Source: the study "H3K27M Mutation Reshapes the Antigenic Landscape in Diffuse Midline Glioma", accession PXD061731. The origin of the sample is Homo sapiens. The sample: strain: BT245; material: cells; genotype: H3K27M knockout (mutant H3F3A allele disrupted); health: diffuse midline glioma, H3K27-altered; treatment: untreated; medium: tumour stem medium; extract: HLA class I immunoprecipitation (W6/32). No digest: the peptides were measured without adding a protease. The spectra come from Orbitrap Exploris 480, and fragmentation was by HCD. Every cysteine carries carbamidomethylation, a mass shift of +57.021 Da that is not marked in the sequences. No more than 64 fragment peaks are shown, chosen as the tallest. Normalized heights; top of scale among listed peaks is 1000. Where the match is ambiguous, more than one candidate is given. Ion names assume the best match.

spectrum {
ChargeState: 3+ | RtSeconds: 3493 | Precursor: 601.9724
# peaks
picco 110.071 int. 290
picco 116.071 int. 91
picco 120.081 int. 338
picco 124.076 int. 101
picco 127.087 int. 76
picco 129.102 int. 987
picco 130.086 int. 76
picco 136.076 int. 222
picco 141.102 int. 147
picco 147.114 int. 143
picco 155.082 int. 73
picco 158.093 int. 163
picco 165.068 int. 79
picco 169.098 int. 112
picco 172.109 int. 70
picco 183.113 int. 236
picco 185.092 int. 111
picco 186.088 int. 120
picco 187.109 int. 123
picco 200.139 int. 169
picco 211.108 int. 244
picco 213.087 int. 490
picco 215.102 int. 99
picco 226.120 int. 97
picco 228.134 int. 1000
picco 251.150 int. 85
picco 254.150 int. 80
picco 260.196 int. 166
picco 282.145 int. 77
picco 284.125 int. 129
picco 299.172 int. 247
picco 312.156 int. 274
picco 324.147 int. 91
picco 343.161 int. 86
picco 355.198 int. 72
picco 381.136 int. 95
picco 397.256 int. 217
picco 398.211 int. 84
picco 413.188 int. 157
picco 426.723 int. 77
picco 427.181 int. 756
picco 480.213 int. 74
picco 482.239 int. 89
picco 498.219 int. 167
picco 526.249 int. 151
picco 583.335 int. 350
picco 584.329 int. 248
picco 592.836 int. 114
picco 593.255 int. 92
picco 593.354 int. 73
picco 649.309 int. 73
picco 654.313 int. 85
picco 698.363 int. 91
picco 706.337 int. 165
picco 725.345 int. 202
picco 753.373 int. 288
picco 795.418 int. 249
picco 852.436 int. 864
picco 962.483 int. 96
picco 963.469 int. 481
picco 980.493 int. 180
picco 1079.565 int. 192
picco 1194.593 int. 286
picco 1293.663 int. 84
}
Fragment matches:
ion	m/z
y1 +K	147.11
y2 +L	260.20
y3 +H	397.26
y4 +W	583.34
y5 +D	698.36
y6 +P	795.42
y6^2	398.21
y7 +G	852.44
y7^2	426.72
y8 +Q	980.49
y9 +V	1079.57
y10 +D	1194.59
y11 +V	1293.66
y13^2 +PD	753.37
b2 +IN	228.13
b3 +A	299.17
b7	725.35
y1-H2O	129.10
y1-NH3	130.09
y8-H2O	962.48
y8-NH3	963.47
y8-NH3^2	482.24
b2-NH3	211.11
b3-NH3	282.15
a2	200.14
internal GP-CO	127.09
internal AP-CO	141.10
internal GP	155.08
internal NA-CO	158.09
internal AP	169.10
internal PD-CO	185.09
internal NA	186.09
internal DV-CO	187.11
internal PD	213.09
internal DV	215.10
internal HL	251.15
internal APD	284.13
internal PDV	312.16
internal WH	324.15
internal DVQ	343.16
internal PDVD	427.18
internal PDVDV	526.25
internal PDWHL	649.31
internal PDVDVQ	654.31
H immonium	110.07
Proposed peptides:
- INAPDVDVQGPDWHLK	0.99
PTMs: none | Molecular formula: C81H122N22O25 | Theoretical neutral mass: 1802.8951 Da | Mass error: +0.1 ppm | Intensity explained: 80% | Backbone bonds with an ion: 13 of 15 | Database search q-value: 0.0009 | Species: Homo sapiens | Neutral mass: 1802.895 Da